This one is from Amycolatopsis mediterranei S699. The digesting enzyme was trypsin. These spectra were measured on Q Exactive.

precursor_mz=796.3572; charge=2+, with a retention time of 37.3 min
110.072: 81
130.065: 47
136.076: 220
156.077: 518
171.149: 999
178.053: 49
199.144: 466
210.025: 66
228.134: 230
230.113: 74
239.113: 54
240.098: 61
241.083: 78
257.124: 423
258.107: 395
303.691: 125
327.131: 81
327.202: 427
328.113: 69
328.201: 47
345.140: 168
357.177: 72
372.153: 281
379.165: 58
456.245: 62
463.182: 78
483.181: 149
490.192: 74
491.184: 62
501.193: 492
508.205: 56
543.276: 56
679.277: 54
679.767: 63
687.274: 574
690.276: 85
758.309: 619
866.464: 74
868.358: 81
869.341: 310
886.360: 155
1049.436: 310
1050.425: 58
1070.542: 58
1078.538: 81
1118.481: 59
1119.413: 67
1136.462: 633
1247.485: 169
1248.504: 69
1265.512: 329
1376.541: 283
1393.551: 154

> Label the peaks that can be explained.
156.077 y1
257.124 y2
372.153 y3
501.193 y4
687.274 y5
758.309 y6
886.360 y7
1049.436 y8
1136.462 y9
1265.512 y10
1393.551 y11
199.144 b2
327.202 b3
456.245 b4
543.276 b5
239.113 y2-H2O
483.181 y4-H2O
868.358 y7-H2O
869.341 y7-NH3
1247.485 y10-H2O
1376.541 y11-NH3
171.149 a2
228.134 int. VQ
230.113 int. QE-CO
240.098 int. QE-H2O
258.107 int. QE
327.131 int. QES-H2O
345.140 int. QES
357.177 int. VQE
508.205 int. QESY
110.072 imm(H)
136.076 imm(Y)

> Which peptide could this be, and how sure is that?
VVQESYQAWEDTH
Reliability: 0.99

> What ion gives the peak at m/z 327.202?
m/z 327.202 corresponds to b3, i.e. the first 3 residues (VVQ), charge 1+.

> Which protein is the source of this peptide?
Cytokinin riboside 5'-monophosphate phosphoribohydrolase (RAM_05295, A0A9R0U6F5), residues 249 to 261.